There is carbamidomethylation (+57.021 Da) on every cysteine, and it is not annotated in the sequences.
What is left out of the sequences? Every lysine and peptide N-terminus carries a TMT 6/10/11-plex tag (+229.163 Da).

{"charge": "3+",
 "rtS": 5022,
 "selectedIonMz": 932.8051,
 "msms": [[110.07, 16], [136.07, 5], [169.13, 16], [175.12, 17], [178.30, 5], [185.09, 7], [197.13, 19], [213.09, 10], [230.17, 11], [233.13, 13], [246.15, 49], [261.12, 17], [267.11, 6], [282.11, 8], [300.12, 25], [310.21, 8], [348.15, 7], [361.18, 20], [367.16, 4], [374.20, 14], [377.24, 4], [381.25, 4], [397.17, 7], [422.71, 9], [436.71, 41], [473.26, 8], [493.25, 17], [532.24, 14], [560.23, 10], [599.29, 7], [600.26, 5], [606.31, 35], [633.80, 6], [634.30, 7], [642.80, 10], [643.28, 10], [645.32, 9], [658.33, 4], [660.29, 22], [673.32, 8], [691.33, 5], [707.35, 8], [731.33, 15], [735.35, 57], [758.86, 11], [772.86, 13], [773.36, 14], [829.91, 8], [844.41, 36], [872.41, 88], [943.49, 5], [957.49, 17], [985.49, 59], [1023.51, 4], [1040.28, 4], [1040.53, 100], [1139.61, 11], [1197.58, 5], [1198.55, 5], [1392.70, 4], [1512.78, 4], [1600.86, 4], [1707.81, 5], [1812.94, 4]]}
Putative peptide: FNDEHIPDSPYLVPVIAPSDDAR
Probability correct: 99%
Also possible: none
Modifications: only the fixed ones
Intensity explained: 89%
Backbone bonds with an ion: 18 of 22
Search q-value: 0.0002
Precursor neutral mass: 2795.393 Da
Residues whose order the peaks leave open: N2-D3, P7-D8, P18-D20
Assigned peaks: 110.07 [Imm-H], 136.07 [Imm-Y], 169.13 [internal-VP-CO], 175.12 [y(1)], 185.09 [internal-SP], 197.13 [internal-VP], 213.09 [internal-PD], 230.17 [tag ion], 233.13 [internal-PY-CO], 246.15 [y(2)], 261.12 [internal-PY], 267.11 [internal-EH], 282.11 [internal-PDS-H2O], 300.12 [internal-PDS], 310.21 [internal-LVP], 348.15 [internal-SPY], 361.18 [y(3)], 374.20 [internal-PYL], 377.24 [b(1)], 381.25 [internal-PVIA], 397.17 [internal-PDSP], 422.71 [y(8)++], 436.71 [b(5)++], 493.25 [b(6)++], 560.23 [internal-PDSPY], 599.29 [b(8)++], 606.31 [b(3)], 633.80 [b(9)-H2O++], 634.30 [b(9)-H2O++ iso1], 642.80 [b(9)++], 660.29 [y(6)], 673.32 [internal-PDSPYL], 691.33 [b(10)++], 707.35 [a(4)], 731.33 [y(7)], 735.35 [b(4)], 772.86 [b(11)++], 773.36 [b(11)++ iso1], 844.41 [y(8)], 872.41 [b(5)], 943.49 [y(9)], 957.49 [a(6)], 985.49 [b(6)], 1023.51 [y(10)-NH3], 1040.53 [y(10)], 1139.61 [y(11)], 1197.58 [b(8)]

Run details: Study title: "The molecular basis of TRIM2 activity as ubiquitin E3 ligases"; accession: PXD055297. Species listed for the study: Homo sapiens and Mus musculus. Sample details: method: TMT isobaric labelling, high pH reversed-phase fractionation, nanoLC-MS/MS DDA; fraction: fraction 10. Protease: trypsin. For these spectra the fragmentation method was HCD.